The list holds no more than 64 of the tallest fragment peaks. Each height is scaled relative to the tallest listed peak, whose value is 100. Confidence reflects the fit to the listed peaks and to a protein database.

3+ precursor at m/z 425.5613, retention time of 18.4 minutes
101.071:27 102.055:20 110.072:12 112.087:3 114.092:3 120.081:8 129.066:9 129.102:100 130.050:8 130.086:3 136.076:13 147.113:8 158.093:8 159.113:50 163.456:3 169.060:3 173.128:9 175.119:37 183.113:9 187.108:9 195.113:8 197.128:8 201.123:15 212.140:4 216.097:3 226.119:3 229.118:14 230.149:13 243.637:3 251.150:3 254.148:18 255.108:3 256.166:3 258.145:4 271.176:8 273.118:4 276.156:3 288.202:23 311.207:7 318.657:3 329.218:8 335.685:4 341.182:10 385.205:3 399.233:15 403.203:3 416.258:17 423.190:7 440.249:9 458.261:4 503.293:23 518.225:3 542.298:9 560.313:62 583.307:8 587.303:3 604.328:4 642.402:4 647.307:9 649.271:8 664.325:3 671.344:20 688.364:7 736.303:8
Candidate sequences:
#1 TKVEEQGSQLR | confident, 99%
Molecular formula: C52H91N17O20
Theoretical neutral mass: 1273.6626 Da
Error: -0.4 ppm
Share of listed intensity explained: 45%
Measured neutral mass: 1273.662 Da
Residues the ladder does not order: T1-K2
Peaks accounted for:
ion	m/z
y1	175.119
y2	288.202
y3	416.258
y4	503.293
y5	560.313
b2	230.149
b3	329.218
b4	458.261
b5	587.303
y1-NH3	158.093
y2-NH3	271.176
y3-NH3	399.233
y4-NH3++	243.637
y5-H2O	542.298
y6-NH3	671.344
y6-H2O++	335.685
b2-H2O	212.140
b3-H2O	311.207
b4-H2O	440.249
internal-QGS-H2O	255.108
internal-QGS	273.118
Q immonium	101.071
E immonium	102.055
R-NH3 immonium	112.087

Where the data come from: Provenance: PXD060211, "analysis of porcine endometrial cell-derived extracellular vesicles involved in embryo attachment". The sample derives from Sus scrofa domesticus. Recorded for this sample: strain: primary endometrial cells; material: extracellular vesicles from cell culture medium; medium: DMEM without fetal bovine serum. Digested with trypsin. Note that the instrument was Q Exactive.